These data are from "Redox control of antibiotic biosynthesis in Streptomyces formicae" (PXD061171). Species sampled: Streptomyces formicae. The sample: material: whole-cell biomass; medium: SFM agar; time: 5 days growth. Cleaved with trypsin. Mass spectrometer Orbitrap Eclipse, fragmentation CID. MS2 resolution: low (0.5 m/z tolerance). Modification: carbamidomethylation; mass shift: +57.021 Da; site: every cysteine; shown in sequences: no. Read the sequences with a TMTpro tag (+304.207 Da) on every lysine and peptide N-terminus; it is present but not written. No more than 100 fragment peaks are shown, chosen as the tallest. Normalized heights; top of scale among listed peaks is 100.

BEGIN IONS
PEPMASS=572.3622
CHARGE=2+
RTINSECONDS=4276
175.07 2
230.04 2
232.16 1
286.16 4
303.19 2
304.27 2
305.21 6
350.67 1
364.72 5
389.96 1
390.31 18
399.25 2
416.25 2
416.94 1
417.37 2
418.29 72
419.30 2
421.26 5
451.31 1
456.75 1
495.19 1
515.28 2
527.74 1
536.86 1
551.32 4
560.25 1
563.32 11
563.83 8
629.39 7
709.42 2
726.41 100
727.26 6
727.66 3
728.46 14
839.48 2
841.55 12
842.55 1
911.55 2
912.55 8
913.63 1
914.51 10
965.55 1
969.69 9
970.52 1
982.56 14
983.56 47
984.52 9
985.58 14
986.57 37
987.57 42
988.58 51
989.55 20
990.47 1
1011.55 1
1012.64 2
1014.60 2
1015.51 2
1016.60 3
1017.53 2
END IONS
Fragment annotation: 175.07 y1 +R; 232.16 y2 +G; 303.19 y3 +A; 416.25 y4 +L; 726.41 y7 +PNV; 418.29 b1 +I; 728.46 b4 +PNV; 841.55 b5 +L; 912.55 b6 +A; 969.69 b7 +G; 286.16 y3-NH3; 709.42 y7-NH3; 390.31 a1; 563.32 precursor-H2O++; 419.30 b1 M+1; 727.26 y7 M+1; 842.55 b5 M+1; 913.63 b6 M+1; 970.52 b7 M+1
Peptide matches: {"IPNVLAGR": "very strong, 99%"}
Theoretical neutral mass: 1142.7096 Da
Precursor error: +0.2 ppm
Explained intensity: 45%
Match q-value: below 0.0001
Order not fixed by the main ion series: P2-V4